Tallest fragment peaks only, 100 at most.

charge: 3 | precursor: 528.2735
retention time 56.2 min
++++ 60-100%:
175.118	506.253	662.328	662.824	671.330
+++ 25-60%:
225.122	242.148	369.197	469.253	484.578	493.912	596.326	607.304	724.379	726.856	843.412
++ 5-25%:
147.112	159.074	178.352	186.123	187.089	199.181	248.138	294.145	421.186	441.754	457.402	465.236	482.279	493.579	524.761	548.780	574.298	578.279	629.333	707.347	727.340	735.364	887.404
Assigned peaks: {"y(1)": 175.118, "b(2)-NH3": 225.122, "b(2)": 242.148, "y(2)": 369.197, "y(7)++": 469.253, "y(3)": 482.279, "y(8)-H2O++": 524.761, "y(4)": 596.326, "y(9)++": 607.304, "y(10)-H2O++": 662.328, "y(10)-NH3++": 662.824, "y(10)++": 671.330, "y(5)-NH3": 707.347, "y(5)": 724.379, "y(11)-NH3++": 726.856, "y(11)++": 735.364}
Plausible peptides:
1. LQQFENVQNLH(+57.02)R | 90%
Modifications: carbamidomethylation on H11
Monoisotopic mass: 1581.8012 Da
Precursor mass error: -1.6 ppm

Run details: Source organism: Arabidopsis thaliana. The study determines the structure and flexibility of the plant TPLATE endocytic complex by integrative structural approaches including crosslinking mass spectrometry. Proteins were cut into peptides with trypsin.